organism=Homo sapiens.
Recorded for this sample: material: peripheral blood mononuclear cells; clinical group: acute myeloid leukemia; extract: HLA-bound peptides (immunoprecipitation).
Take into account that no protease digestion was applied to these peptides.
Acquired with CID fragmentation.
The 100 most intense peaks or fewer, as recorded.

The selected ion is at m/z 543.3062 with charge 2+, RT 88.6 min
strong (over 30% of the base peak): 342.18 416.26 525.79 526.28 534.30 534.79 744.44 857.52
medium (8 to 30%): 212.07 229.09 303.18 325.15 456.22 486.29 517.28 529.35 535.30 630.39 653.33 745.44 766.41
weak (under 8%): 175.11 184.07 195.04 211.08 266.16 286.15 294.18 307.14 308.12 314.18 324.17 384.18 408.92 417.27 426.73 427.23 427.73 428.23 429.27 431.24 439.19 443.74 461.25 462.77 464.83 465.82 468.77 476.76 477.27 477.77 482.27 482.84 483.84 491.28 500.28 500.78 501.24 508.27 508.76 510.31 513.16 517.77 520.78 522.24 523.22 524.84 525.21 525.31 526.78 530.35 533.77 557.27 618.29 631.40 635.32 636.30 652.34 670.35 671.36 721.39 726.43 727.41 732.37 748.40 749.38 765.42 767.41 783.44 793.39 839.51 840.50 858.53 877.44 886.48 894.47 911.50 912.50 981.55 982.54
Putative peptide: NNLNTLIQR - very high, 99%
Chemical formula: C45H80N16O15
Theoretical neutral mass: 1084.5989 Da
Precursor error: -1.0 ppm
Share of listed intensity explained: 73%
Bonds covered: 8 of 8
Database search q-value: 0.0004
Source protein: HLA class II histocompatibility antigen, DP alpha 1 chain (HLA-DPA1, P20036)
Measured neutral mass: 1084.598 Da
Order not shown by the fragments: none
Identified fragments: 303.18 [y2] | 416.26 [y3] | 529.35 [y4] | 630.39 [y5] | 744.44 [y6] | 857.52 [y7] | 429.27 [y7++] | 486.29 [y8++] | 229.09 [b2] | 342.18 [b3] | 456.22 [b4] | 557.27 [b5] | 670.35 [b6] | 783.44 [b7] | 911.50 [b8] | 286.15 [y2-NH3] | 726.43 [y6-H2O] | 727.41 [y6-NH3] | 839.51 [y7-H2O] | 840.50 [y7-NH3] | 211.08 [b2-H2O] | 212.07 [b2-NH3] | 324.17 [b3-H2O] | 325.15 [b3-NH3] | 439.19 [b4-NH3] | 652.34 [b6-H2O] | 653.33 [b6-NH3] | 765.42 [b7-H2O] | 766.41 [b7-NH3] | 894.47 [b8-NH3] | 314.18 [a3] | 428.23 [a4] | 534.30 [precursor-H2O++] | 534.79 [precursor-NH3++] | 417.27 [y3 M+1] | 530.35 [y4 M+1] | 535.30 [precursor-NH3++ M+1] | 631.40 [y5 M+1] | 745.44 [y6 M+1] | 767.41 [b7-NH3 M+1] | 858.53 [y7 M+1] | 912.50 [b8 M+1]